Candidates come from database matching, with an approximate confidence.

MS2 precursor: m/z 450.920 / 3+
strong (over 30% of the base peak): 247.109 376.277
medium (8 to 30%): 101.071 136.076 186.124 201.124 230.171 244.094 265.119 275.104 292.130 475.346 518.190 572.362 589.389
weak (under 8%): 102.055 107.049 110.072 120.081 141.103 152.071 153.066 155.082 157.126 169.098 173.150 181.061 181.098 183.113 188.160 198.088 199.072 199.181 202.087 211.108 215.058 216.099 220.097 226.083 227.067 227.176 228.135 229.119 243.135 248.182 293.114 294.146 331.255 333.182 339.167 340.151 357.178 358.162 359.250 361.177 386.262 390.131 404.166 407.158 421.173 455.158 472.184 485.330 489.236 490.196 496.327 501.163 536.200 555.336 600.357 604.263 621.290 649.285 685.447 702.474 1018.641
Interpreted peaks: 376.277 y(1), 475.346 y(2), 589.389 y(3), 702.474 y(4), 293.114 b(2), 421.173 b(3), 536.200 b(4), 649.285 b(5), 359.250 y(1)-NH3, 572.362 y(3)-NH3, 685.447 y(4)-NH3, 275.104 b(2)-H2O, 518.190 b(4)-H2O, 102.055 a(1), 265.119 a(2), 621.290 a(5), 199.181 int. LL-CO, 201.124 int. DL-CO, 216.099 int. QD-CO, 227.176 int. LL, 228.135 int. LN, 229.119 int. DL, 244.094 int. QD, 292.130 int. YQ, 357.178 int. QDL, 407.158 int. YQD, 101.071 Imm-Q, 136.076 Imm-Y, 230.171 whole tag
First choice: EYQDLLNVK(tmt)
Estimated probability: 99%
Close rivals: nothing close
Modifications: a TMT 6/10/11-plex tag on K9 | Molecular formula: C58[13C]4H100N13[15N]O19 | Theoretical neutral mass: 1349.7394 Da | Explained intensity: 71% | Cleavages seen: 7 of 8 | Order not fixed by the main ion series: E1-Y2

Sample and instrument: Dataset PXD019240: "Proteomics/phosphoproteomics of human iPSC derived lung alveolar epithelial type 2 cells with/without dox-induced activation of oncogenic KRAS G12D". Sample from Homo sapiens. Experimental condition: strain: iPSC line with NKX2-1 GFP and SFTPC tdTomato reporters; material: iPSC-derived alveolar epithelial type 2 cells; genotype: doxycycline-inducible KRAS G12D in AAVS1; extract: whole proteome; tmt mix: doxycycline vs vehicle. Proteins were digested with trypsin. The instrument used was Q Exactive HF-X. Fragment peaks have been charge-reduced to 1+ wherever their charge could be determined.